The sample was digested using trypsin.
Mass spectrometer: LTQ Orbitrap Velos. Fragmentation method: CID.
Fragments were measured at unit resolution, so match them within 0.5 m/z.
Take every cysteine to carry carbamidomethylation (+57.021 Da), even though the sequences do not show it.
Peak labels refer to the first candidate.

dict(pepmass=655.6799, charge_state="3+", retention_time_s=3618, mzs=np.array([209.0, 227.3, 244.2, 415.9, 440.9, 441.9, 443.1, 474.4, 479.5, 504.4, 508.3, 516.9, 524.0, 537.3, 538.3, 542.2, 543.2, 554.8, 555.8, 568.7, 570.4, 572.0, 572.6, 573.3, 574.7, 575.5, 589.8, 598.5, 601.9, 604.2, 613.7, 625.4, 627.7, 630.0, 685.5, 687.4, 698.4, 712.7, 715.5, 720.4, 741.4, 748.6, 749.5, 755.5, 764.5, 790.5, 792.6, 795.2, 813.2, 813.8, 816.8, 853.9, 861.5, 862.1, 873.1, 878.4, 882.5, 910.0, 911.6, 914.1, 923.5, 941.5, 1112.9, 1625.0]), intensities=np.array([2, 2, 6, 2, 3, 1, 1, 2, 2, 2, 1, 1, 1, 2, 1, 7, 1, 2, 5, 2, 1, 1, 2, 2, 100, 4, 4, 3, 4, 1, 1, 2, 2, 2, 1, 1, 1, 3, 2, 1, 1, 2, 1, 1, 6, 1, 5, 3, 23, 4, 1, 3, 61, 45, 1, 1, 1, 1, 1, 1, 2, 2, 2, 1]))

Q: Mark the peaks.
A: 244.2 [y2 +PK] | 861.5 [y7] | 209.0 [b2 +HA] | 574.7 [b15^3+]

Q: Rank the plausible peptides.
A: HAGDQSPWKPYLEVLPK (near certain, 99%)

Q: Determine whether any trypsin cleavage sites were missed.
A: No site was missed.

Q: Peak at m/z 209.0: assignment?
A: m/z 209.0 is identified as b2, representing the first 2 residues (HA), charge 1+.

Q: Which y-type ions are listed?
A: y2 and y7.

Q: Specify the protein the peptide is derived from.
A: SET domain-containing protein 4 (SETD4, A0A8D0MB69), residues 119 to 135; number of other genes with the same peptide: 4.